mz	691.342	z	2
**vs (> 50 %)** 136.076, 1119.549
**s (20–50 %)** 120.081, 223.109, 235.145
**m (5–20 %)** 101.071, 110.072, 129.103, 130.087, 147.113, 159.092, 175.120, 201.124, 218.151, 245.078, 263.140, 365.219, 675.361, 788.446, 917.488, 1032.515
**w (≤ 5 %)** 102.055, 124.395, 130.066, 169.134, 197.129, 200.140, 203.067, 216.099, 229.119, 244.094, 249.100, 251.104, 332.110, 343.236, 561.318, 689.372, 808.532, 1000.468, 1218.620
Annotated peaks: [(102.055, "E immonium"), (136.076, "Y immonium"), (159.092, "W immonium"), (175.120, "y1"), (203.067, "internal SD"), (216.099, "internal NT"), (235.145, "a2"), (245.078, "internal DE"), (263.140, "b2"), (332.110, "internal SDE"), (561.318, "y4"), (675.361, "y5"), (788.446, "y6"), (917.488, "y7"), (1032.515, "y8"), (1119.549, "y9"), (1218.620, "y10")]
Putative peptide: YVSDELNTWVR
Posterior probability: 99%
Matched intensity: 63% | Bonds covered: 8 of 10 | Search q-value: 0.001

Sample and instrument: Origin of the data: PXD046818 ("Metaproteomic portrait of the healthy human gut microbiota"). Experimental condition: organism: human gut metagenome; material: feces; clinical group: healthy. The digestion used trypsin. Acquisition: HCD on orbitrap.